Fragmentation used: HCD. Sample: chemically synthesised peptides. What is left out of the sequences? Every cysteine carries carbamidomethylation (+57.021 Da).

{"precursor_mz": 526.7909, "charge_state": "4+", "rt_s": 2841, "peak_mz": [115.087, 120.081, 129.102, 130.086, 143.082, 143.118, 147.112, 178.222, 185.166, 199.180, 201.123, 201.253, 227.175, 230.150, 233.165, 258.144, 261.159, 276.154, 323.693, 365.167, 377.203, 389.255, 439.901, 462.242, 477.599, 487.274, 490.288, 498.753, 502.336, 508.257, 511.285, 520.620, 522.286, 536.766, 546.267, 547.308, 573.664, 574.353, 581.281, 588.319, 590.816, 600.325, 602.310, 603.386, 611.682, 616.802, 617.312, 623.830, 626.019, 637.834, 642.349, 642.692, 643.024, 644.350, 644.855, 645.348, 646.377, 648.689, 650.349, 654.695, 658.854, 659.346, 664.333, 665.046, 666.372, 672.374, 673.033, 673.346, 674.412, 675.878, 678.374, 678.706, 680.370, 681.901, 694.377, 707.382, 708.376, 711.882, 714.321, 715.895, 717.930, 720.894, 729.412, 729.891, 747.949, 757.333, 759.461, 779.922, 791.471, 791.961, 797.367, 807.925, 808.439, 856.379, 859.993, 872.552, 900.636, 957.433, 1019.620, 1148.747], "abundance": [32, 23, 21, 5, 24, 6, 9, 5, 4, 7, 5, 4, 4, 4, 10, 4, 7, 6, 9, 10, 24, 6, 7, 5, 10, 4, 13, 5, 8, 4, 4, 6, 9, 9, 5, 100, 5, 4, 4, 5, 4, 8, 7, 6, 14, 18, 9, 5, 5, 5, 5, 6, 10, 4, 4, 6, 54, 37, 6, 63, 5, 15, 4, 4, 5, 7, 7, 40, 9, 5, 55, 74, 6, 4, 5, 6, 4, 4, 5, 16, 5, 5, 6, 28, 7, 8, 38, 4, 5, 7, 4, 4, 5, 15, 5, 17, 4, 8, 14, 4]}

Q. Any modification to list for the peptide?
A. None.

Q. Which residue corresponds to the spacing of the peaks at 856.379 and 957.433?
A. gap=101.054; residue=threonine (T); residue mass=101.048

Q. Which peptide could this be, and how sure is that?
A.
#1 AAENHSFVTKFILVGLTEK: very strong, 99%

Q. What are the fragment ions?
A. a2 = 115.087, imm(F) = 120.081, y1-H2O = 129.102, y1-NH3 = 130.086, b2 = 143.082, y1 = 147.112, int IL-CO = 199.180, int VT = 201.123, int IL = 227.175, int TK = 230.150, int FI-CO = 233.165, y2-H2O = 258.144, int FI = 261.159, y2 = 276.154, y6^2+ = 323.693, y3 = 377.203, int KFI = 389.255, y4 = 490.288, int KFIL = 502.336, precursor-H2O^4+ = 522.286, y5 = 547.308, y15^3+ = 573.664, y10^2+ = 574.353, y16^3+ = 611.682, b11^2+ = 616.802, y6 = 646.377, y17^3+ = 654.695, b12-H2O^2+ = 664.333, b12^2+ = 673.346, y12^2+ = 674.412, y18^3+ = 678.374, y18^3+ isotope = 678.706, b13-H2O^2+ = 720.894, b13^2+ = 729.891, y13^2+ = 747.949, b7 = 757.333, y7 = 759.461, y14^2+ = 791.471, b15^2+ = 807.925, b8 = 856.379, y15^2+ = 859.993, y8 = 872.552, b9 = 957.433, y9 = 1019.620

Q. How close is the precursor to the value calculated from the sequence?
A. Computed m/z 526.7914, giving -0.9 ppm error.

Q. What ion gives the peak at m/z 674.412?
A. The peak at m/z 674.412 is y12^2+: the last 12 residues (VTKFILVGLTEK), charge 2+.